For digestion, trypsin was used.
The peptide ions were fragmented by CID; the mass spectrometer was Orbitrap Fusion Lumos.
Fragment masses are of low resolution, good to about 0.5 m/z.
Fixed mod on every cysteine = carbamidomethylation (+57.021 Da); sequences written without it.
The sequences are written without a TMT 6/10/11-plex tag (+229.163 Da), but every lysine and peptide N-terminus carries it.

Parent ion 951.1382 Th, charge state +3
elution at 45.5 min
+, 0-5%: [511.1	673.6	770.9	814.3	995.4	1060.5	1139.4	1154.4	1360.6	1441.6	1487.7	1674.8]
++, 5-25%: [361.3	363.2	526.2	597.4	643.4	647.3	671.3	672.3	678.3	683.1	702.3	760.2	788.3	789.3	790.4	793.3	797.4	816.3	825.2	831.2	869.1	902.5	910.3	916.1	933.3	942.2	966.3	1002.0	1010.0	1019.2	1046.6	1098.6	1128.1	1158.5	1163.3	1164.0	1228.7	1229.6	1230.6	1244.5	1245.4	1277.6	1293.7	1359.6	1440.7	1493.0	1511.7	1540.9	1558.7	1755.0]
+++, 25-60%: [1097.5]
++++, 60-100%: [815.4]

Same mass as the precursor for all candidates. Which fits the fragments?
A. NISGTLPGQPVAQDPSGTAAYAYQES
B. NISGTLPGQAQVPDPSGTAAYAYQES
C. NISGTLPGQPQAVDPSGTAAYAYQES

Option: A; peptide: NISGTLPGQPVAQDPSGTAAYAYQES.

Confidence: very strong, 99%
Annotated peaks: b6 815.4 | b9 1097.5 | b6 M+1 816.3 | b21++ 1128.1 | y12 1244.5 | y5 597.4 | y6 760.2 | y15 1558.7 | y13 1359.6 | b11 1293.7 | b5 702.3 | b20++ 1046.6 | y4 526.2 | b12++ 683.1 | b11++ 647.3 | b17-H2O++ 916.1 | b9 M+1 1098.6 | b19-H2O++ 1002.0 | y8 902.5 | b6-H2O 797.4 | b13 1493.0 | y3 363.2 | y7 831.2 | y7-NH3 814.3 | y14 1487.7 | y13 M+1 1360.6 | y10 1060.5